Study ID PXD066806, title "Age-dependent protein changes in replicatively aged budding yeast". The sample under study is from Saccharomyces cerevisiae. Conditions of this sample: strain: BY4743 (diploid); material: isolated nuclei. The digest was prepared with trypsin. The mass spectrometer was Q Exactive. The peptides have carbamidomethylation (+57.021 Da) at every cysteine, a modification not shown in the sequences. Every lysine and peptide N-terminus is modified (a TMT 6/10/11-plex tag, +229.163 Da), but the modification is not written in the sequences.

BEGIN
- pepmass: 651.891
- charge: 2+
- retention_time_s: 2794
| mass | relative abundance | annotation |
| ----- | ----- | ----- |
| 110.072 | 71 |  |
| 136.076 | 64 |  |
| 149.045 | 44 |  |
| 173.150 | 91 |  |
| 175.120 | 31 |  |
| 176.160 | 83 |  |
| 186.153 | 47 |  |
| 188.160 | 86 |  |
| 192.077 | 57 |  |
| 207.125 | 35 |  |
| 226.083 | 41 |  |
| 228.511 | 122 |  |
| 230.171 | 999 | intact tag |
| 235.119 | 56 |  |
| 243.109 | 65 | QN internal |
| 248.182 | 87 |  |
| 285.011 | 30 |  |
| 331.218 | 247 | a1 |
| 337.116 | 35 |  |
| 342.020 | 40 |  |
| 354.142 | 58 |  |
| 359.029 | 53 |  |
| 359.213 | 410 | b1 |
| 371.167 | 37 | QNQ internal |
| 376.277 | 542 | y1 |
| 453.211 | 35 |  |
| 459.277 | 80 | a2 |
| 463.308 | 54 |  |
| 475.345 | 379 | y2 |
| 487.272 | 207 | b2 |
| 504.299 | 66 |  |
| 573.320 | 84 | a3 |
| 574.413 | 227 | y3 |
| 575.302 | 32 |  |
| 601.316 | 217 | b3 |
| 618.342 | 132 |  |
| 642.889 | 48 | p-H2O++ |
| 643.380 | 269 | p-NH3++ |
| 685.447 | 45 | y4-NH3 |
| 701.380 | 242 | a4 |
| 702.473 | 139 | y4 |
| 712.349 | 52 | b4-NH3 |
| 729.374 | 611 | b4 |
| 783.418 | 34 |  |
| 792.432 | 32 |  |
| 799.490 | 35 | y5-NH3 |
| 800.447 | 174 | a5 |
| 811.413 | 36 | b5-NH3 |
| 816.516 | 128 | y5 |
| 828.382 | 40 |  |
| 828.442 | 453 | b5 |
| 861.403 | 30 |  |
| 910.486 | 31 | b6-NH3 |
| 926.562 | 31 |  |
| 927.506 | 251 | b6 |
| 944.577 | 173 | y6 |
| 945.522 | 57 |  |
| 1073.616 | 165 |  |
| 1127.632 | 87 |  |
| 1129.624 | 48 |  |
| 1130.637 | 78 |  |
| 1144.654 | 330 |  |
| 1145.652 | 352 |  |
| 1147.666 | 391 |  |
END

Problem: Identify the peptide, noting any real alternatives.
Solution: EQNQVVK
Certainty: firm, 99%

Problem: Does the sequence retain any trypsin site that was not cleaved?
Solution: No.